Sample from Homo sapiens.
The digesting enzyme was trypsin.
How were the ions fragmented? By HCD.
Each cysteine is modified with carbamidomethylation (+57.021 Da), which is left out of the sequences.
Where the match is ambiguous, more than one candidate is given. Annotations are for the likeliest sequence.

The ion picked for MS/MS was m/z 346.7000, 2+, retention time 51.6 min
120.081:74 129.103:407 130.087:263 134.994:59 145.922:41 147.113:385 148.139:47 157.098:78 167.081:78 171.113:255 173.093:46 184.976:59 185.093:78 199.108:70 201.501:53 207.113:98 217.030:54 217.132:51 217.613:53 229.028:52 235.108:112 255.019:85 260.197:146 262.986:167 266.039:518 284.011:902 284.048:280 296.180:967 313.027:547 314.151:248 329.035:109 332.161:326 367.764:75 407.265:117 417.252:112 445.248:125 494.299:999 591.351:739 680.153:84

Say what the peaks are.
y1 147.113
y2 260.197
y3 407.265
y4 494.299
y5 591.351
y5²⁺ 296.180
b2 199.108
y1-H2O 129.103
y1-NH3 130.087
a2 171.113
int. PS-CO 157.098
int. PS-H2O 167.081
int. PS 185.093
int. SF-CO 207.113
int. SF 235.108
int. PSF-H2O 314.151
int. PSF 332.161
int. PSFL 445.248
immonium F 120.081

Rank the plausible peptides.
1. TPSFLK 0.90